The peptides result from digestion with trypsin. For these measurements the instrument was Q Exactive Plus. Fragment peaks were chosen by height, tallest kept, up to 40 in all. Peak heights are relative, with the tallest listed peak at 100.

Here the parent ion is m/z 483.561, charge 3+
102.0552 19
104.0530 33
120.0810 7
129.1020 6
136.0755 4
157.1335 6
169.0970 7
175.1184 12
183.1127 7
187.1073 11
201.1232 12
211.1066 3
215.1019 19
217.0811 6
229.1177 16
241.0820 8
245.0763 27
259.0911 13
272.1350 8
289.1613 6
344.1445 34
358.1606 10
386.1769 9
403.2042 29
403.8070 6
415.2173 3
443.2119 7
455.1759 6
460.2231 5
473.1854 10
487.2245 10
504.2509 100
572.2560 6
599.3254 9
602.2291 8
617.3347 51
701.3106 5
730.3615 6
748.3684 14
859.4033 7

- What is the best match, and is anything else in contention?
  VDEVEEMLTNNR, 99%

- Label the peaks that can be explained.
  Imm-E at 102.0552, Imm-M at 104.0530, y1 at 175.1184, a2 at 187.1073, internal-EV-CO at 201.1232, internal-EV-H2O at 211.1066, b2 at 215.1019, internal-DE-CO at 217.0811, internal-EV at 229.1177, internal-EE-H2O at 241.0820, internal-DE at 245.0763, internal-EE at 259.0911, y2-NH3 at 272.1350, y2 at 289.1613, b3 at 344.1445, internal-EVE at 358.1606, y3-NH3 at 386.1769, y3 at 403.2042, a4 at 415.2173, b4 at 443.2119, internal-MLTN at 460.2231, internal-DEVE at 473.1854, y4-NH3 at 487.2245, y4 at 504.2509, b5 at 572.2560, y5-H2O at 599.3254, y5 at 617.3347, y6-H2O at 730.3615, y6 at 748.3684, y7-H2O at 859.4033

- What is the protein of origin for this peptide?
  NADH dehydrogenase [ubiquinone] iron-sulfur protein 2, mitochondrial (ndufs2.S, Q32NR8), residues 251 to 262 (other genes whose proteins hold it: 1).

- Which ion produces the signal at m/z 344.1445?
  m/z 344.1445 is b3: the first 3 residues (VDE), charge 1+.

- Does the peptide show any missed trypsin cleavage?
  No site was missed.